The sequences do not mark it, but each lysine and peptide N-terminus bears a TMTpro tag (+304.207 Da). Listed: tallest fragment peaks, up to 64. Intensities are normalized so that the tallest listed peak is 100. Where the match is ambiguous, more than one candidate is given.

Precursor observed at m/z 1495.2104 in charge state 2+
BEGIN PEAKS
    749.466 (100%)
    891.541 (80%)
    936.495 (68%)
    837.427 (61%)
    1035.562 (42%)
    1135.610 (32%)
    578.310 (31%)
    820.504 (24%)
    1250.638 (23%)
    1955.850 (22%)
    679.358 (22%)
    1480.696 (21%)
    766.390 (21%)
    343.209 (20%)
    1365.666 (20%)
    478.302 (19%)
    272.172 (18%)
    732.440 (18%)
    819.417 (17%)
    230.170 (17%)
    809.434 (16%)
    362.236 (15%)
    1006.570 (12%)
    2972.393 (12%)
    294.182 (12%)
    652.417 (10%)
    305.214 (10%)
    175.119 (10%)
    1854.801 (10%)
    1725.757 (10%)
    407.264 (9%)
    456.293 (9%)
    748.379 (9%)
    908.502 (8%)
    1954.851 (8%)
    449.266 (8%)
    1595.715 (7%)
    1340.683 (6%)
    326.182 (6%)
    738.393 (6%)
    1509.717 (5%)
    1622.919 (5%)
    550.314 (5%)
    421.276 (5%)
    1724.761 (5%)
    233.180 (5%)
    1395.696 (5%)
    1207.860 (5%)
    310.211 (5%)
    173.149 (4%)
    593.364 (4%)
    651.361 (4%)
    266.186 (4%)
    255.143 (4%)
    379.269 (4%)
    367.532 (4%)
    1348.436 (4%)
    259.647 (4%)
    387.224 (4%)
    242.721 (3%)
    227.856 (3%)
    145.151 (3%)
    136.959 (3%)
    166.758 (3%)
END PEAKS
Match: GSETSAVVTEEDDDDEDAAPPVIAPR (confidence 0.99)
Modified residues: only the fixed ones; Formula: C118[13C]7H198N30[15N]2O52; Calculated mass: 2988.4008 Da; Mass error: +1.8 ppm; Bonds covered: 23 of 25; Protein match: Serine/threonine-protein kinase PAK 2 (Pak2, Q8CIN4); Order not shown by the fragments: T9-E10, P21-V22
Assignments:
y1+	175.119
y2+	272.172
y3+	343.209
y4+	456.293
y6+	652.417
y7+	749.466
y8+	820.504
y9+	891.541
y10+	1006.570
y11+	1135.610
y12+	1250.638
y13+	1365.666
y14+	1480.696
y15+	1595.715
y16+	1724.761
y18+	1954.851
b1+	362.236
b2+	449.266
b3+	578.310
b4+	679.358
b5+	766.390
b6+	837.427
b7+	936.495
b8+	1035.562
b12+	1509.717
b15+	1854.801
y2-NH3+	255.143
y3-NH3+	326.182
y7-NH3+	732.440
b5-H2O+	748.379
b6-H2O+	819.417
a2+	421.276
a3+	550.314
a4+	651.361
a5+	738.393
a6+	809.434
a7+	908.502
int(PPV)	294.182
int(PVI)	310.211
int(PPVI)	407.264
int(PPVIA)	478.302
intact tag	305.214
y16+ isotope	1725.757

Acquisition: The specimen is from Mus musculus. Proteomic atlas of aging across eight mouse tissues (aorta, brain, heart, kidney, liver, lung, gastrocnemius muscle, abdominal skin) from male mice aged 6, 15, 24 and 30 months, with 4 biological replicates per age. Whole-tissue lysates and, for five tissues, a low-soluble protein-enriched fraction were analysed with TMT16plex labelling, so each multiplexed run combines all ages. Experimental condition: strain: C57BL/6J; genotype: wild type; mixed in run: ages 6, 15, 24 and 30 months. Protease: trypsin. For these measurements the instrument was Orbitrap Fusion Lumos.